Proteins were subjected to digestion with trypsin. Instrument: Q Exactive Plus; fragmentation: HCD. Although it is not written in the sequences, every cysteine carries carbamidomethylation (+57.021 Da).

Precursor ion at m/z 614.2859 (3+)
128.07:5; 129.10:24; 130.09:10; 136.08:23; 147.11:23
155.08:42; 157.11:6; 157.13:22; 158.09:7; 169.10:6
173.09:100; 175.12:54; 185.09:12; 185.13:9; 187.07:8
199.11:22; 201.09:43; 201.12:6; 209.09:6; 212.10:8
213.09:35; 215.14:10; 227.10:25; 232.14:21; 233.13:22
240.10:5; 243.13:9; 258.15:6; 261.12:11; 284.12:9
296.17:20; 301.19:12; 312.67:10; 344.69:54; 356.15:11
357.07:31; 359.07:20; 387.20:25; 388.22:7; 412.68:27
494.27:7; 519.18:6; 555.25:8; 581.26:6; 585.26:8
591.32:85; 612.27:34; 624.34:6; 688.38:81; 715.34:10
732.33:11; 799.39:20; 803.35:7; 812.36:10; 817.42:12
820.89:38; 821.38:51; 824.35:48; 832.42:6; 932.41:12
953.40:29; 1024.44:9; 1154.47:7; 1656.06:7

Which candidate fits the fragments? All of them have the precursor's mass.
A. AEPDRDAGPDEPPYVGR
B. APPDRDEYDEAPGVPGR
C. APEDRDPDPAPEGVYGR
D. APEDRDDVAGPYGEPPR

Option A, AEPDRDAGPDEPPYVGR. The number of matched b and y ions is 11 for A, 3 for B, 5 for C and 2 for D.

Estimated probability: 0.99
Explained peaks: 136.08 (Imm-Y), 155.08 (int GP), 157.11 (y1-H2O), 158.09 (y1-NH3), 173.09 (a2), 175.12 (y1), 185.09 (int PD-CO), 187.07 (int DA), 199.11 (int EP-CO), 201.09 (b2), 209.09 (int EP-H2O), 213.09 (int PD), 227.10 (int EP), 232.14 (y2), 233.13 (int PY-CO), 261.12 (int PY), 296.17 (y5^2), 344.69 (y6^2), 494.27 (y4), 555.25 (int PDRDA), 591.32 (y5), 612.27 (int PDRDAG), 688.38 (y6), 812.36 (b8), 817.42 (y7), 820.89 (y15^2), 821.38 (y15^2 iso1)